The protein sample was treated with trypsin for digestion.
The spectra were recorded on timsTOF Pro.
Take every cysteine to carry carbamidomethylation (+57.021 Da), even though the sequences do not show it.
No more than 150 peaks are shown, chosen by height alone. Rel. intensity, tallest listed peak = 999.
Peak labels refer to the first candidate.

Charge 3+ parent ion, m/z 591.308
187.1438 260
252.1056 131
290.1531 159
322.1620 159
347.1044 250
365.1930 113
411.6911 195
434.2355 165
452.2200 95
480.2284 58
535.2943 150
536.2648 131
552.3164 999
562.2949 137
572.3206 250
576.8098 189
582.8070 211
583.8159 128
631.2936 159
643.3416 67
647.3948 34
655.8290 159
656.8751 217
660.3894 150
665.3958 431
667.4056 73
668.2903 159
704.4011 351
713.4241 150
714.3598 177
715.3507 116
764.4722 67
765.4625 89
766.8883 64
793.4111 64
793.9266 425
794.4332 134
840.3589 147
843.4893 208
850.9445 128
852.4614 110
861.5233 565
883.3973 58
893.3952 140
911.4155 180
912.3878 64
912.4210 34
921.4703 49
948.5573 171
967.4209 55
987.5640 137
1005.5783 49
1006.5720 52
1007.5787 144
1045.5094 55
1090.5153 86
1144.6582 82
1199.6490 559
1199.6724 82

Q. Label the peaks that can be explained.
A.
y4 552.32
y5 665.40
y6 764.47
y7 861.52
y8 948.56
y9 1005.58
y11 1199.65
y12²⁺ 656.88
y13²⁺ 713.42
y15²⁺ 850.94
b3 347.10
b9 911.42
y3-NH3 434.24
y4-NH3 535.29
y5-H2O 647.39
y9-H2O 987.56
b9-H2O 893.40
LGHG internal 365.19
b9 isotope 912.42

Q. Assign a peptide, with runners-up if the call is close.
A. ADCILGHGSPVLTLYR [secure]

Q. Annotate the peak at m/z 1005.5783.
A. Ion y9 is the peak at m/z 1005.5783: the last 9 residues (GSPVLTLYR), charge 1+.

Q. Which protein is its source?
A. Protein Z, vitamin K-dependent plasma glycoprotein a (A0A8C1SWP5, Cyprinus carpio), residues 384 to 399; the same sequence is also encoded elsewhere (other genes: 10).

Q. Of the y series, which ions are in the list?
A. y4, y5, y6, y7, y8, y9, y11, y12, y13 and y15.

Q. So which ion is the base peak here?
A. m/z 552.3164 corresponds to y4, i.e. the last 4 residues (TLYR), charge 1+.